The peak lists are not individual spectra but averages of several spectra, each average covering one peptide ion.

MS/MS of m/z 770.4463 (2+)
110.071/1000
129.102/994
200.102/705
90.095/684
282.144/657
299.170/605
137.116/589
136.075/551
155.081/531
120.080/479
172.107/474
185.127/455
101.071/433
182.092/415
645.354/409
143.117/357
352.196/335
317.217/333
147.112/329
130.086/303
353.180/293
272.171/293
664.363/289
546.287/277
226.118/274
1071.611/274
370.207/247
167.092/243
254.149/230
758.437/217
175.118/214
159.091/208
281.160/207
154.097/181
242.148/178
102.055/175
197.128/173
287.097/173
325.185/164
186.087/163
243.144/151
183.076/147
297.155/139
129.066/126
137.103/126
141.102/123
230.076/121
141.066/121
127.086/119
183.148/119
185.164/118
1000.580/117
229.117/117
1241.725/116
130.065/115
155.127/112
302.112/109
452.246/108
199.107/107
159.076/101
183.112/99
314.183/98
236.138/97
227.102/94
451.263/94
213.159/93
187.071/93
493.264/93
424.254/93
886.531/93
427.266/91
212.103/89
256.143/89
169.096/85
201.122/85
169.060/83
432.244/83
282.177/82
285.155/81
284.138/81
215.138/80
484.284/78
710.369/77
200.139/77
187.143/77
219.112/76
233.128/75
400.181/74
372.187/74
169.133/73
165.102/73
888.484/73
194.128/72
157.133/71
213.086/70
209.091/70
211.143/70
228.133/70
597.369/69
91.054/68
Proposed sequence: QAVAVANKIVNDGIK
Confidence in the match: 99%
Modifications: none | Chemical formula: C67H118N20O21 | Calculated monoisotopic mass: 1538.8780 Da | Matched intensity: 43% | Cleavages seen: 12 of 14 | Organism: Escherichia coli | Order not fixed by the main ion series: Q1-A2, G13-I14
Interpreted peaks: 101.071 a(1); 129.102 y(1)-H2O; 130.086 y(1)-NH3; 147.112 y(1); 172.107 a(2); 182.092 b(2)-H2O; 183.076 b(2)-NH3; 200.102 b(2); 242.148 int(AVA); 281.160 b(3)-H2O; 282.144 b(3)-NH3; 285.155 int(VAN); 287.097 int(NDG); 299.170 b(3); 314.183 int(ANK); 317.217 y(3); 352.196 b(4)-H2O; 353.180 b(4)-NH3; 370.207 b(4); 400.181 int(NDGI); 427.266 int(ANKI); 432.244 y(4); 451.263 b(5)-H2O; 452.246 b(5)-NH3; 546.287 y(5); 645.354 y(6); 758.437 y(7); 886.531 y(8); 1000.580 y(9); 1071.611 y(10); 1241.725 y(12)

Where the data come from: The sample is from Escherichia coli. The peptide ions were fragmented by HCD.